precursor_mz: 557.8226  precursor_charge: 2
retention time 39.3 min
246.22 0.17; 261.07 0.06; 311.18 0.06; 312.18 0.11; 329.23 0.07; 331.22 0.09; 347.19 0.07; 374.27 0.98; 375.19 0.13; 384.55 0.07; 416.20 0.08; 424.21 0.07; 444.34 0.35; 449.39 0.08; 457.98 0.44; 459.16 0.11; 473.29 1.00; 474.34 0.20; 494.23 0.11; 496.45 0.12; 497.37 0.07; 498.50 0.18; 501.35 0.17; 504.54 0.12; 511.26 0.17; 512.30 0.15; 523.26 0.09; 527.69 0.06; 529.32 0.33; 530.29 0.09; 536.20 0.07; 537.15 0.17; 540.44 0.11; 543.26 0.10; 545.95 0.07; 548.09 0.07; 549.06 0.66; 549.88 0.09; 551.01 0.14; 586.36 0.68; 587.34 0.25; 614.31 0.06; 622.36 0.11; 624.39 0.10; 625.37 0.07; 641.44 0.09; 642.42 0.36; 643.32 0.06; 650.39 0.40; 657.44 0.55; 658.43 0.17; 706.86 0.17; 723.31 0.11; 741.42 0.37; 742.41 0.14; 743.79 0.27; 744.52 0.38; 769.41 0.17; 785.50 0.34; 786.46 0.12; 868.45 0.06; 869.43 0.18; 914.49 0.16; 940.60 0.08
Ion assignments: y2 +AR (246.22); y3 +Q (374.27); y4 +V (473.29); y5 +L (586.36); y6 +A (657.44); y6++ (329.23); y7 +Q (785.50); y8 +E (914.49); y8++ (457.98); b5 (529.32); b6 +L (642.42); b7 +V (741.42); b8 +Q (869.43); b9 +A (940.60); b3-H2O (312.18); b5-H2O (511.26); b6-H2O (624.39); a6 (614.31); y9++ or a5 (501.35); precursor-H2O++ (549.06); y3 isotope (375.19); y4 isotope (474.34); b5 isotope (530.29); y5 isotope (587.34); b6 isotope (643.32); y6 isotope (658.43); b7 isotope (742.41); y7 isotope (786.46)
Putative IDs:
- LSEQALVQAR (99%)
Bonds covered: 8 of 9; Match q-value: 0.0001; Neutral mass: 1113.631 Da; Order not shown by the fragments: L1-S2

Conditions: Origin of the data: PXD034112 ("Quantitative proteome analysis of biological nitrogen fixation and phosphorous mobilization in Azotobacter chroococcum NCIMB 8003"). Recorded for this sample: organism: Azotobacter chroococcum; strain: NCIMB 8003; material: cells. Proteolysis was carried out with trypsin. MS/MS on Orbitrap Fusion, fragmentation by CID. Fragments were measured at unit resolution, so match them within 0.5 m/z.